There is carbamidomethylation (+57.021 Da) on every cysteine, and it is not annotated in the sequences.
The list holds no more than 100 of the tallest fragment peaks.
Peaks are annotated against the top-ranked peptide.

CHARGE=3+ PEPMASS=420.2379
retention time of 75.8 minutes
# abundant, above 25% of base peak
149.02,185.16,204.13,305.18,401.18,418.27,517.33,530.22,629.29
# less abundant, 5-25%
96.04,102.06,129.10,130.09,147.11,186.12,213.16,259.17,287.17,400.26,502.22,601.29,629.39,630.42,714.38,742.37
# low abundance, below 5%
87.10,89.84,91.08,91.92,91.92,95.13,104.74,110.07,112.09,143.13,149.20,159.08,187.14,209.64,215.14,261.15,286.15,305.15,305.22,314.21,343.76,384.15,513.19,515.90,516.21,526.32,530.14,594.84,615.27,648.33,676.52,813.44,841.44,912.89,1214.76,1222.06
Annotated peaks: 102.06 immonium E, 112.09 immonium R-NH3, 129.10 y1-H2O, 130.09 y1-NH3, 147.11 y1, 159.08 internal-TG, 185.16 internal-VI-CO, 186.12 y2-H2O, 187.14 internal-LT-CO, 204.13 y2, 209.64 y4^2, 213.16 internal-VI, 215.14 internal-LT, 259.17 y5^2, 286.15 b2, 287.17 y3-H2O, 305.18 y3, 314.21 internal-VLT, 384.15 b3-NH3, 400.26 y4-H2O, 401.18 b3, 418.27 y4, 502.22 a4, 513.19 b4-NH3, 517.33 y5, 530.22 b4, 601.29 a5, 629.29 b5, 630.42 y6, 714.38 a6, 742.37 b6, 813.44 a7, 841.44 b7
Assignment: RD(+14.02)DEVIVLTGK
Confidence: low
Could also be: R(+14.02)DDEVIVLTGK (low)
The doubt is over which residue is modified.
Precursor neutral mass: 1257.692 Da

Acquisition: Protease used: trypsin. Fragment spectra were generated by HCD and measured on Q Exactive.